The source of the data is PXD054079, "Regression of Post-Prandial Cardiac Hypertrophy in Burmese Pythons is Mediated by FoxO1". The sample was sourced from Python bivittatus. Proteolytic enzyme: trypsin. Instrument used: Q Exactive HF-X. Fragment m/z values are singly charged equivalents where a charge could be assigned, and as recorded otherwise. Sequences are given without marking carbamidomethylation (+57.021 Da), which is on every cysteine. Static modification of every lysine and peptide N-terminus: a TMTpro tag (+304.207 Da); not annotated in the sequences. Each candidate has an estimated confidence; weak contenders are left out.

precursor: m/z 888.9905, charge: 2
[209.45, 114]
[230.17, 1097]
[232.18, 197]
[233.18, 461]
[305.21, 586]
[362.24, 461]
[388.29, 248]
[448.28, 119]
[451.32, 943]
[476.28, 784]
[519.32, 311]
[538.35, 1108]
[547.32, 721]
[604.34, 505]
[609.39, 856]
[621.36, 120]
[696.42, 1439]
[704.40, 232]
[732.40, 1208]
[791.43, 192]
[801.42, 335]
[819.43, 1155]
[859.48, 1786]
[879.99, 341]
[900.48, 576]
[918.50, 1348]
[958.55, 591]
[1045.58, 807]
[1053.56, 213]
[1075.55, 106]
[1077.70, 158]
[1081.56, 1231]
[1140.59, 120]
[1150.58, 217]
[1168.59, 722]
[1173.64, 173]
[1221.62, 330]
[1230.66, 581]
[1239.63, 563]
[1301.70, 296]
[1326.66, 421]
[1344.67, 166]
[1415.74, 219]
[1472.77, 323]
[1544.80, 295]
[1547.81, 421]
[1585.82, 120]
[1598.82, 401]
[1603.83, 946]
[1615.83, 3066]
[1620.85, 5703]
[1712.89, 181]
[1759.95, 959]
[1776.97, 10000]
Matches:
1) GNAGQSVYSASK (0.99)
Mods: only the fixed ones; Monoisotopic mass: 1775.9663 Da; Precursor error: +0.1 ppm; Matched intensity: 68%; Bond coverage: 11 of 11; Organism: Python bivittatus
Ions assigned: cleaved tag at 305.21, b1+ at 362.24, a2+ at 448.28, y1+ at 451.32, b2+ at 476.28, a3+ at 519.32, y2+ at 538.35, b3+ at 547.32, b4+ at 604.34, y3+ at 609.39, y4+ at 696.42, a5+ at 704.40, b5+ at 732.40, a6+ at 791.43, b6-H2O+ at 801.42, b6+ at 819.43, y5+ at 859.48, p-H2O++ at 879.99, b7-H2O+ at 900.48, b7+ at 918.50, y6+ at 958.55, y7+ at 1045.58, a8+ at 1053.56, b8+ at 1081.56, a9+ at 1140.59, b9-H2O+ at 1150.58, b9+ at 1168.59, y8+ at 1173.64, b10-H2O+ at 1221.62, y9+ at 1230.66, b10+ at 1239.63, y10+ at 1301.70, b11+ at 1326.66, y11+ at 1415.74, p+ at 1776.97